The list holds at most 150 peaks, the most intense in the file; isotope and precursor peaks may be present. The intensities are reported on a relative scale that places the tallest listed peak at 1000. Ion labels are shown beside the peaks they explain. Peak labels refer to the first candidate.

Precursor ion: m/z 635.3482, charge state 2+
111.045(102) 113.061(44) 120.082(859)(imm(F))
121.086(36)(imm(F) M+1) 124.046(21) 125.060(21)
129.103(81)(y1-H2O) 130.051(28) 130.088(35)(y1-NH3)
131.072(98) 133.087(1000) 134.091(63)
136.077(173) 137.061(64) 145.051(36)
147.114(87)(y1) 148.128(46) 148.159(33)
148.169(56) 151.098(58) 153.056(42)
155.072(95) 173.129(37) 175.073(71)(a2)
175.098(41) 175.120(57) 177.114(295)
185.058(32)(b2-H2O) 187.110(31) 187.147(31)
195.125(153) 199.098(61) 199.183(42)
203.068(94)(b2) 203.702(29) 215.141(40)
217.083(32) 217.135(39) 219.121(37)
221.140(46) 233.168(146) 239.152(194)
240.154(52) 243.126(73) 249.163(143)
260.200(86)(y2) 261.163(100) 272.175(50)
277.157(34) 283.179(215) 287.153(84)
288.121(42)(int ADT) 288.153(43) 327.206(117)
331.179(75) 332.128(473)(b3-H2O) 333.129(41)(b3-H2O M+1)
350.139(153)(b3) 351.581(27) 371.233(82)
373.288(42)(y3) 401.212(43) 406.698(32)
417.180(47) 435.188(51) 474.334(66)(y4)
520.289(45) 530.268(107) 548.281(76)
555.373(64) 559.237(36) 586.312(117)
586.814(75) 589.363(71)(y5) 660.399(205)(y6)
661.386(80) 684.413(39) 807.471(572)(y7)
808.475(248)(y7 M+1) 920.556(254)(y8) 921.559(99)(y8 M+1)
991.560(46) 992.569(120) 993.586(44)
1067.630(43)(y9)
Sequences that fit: {"DSFLFADTILK": "99%"}
Theoretical neutral mass: 1268.6653 Da | Bonds covered: 9 of 10 | Measured neutral mass: 1268.682 Da | Order not fixed by the main ion series: D1-S2

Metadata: Digested with trypsin. Run on Orbitrap Fusion, fragmented with HCD.